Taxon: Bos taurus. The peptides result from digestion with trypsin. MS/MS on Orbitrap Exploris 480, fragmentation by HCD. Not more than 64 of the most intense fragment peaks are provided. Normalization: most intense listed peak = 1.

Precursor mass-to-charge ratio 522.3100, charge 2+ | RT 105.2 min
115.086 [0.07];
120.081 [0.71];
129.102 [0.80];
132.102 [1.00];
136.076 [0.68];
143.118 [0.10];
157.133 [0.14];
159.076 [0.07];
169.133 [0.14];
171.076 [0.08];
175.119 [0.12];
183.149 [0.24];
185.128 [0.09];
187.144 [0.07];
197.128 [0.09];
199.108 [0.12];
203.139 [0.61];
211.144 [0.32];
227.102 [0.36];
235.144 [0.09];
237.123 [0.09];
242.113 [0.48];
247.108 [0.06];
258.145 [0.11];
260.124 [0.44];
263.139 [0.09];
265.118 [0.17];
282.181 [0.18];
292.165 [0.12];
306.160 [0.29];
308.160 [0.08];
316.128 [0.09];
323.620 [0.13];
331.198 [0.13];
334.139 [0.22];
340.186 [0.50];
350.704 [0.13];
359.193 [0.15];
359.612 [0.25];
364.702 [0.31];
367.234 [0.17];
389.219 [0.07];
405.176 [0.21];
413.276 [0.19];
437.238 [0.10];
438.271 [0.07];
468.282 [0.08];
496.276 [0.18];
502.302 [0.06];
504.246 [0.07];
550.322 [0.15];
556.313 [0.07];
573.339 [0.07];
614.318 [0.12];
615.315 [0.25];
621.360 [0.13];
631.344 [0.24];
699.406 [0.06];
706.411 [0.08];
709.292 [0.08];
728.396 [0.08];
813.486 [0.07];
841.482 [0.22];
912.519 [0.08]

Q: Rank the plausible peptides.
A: YKPELPLAL
Match confidence: very strong
Alternative assignments: none

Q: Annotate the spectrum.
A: y1 at 132.102, imm. Y at 136.076, y2 at 203.139, int(PEL) at 340.186, b6++ at 364.702, b5 at 631.344, b7 at 841.482, y4 at 413.276, int(PLA) at 282.181, int(PELPL) at 550.322, int(PELPLA) at 621.360, b5-NH3 at 614.318, b2 at 292.165, int(PELP) at 437.238, y2-H2O at 185.128, b8 at 912.519, b6 at 728.396, int(KPEL) at 468.282, a7 at 813.486, b3 at 389.219

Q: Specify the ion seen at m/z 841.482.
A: m/z 841.482 is labelled b7, which refers to the first 7 residues (YKPELPL), charge 1+.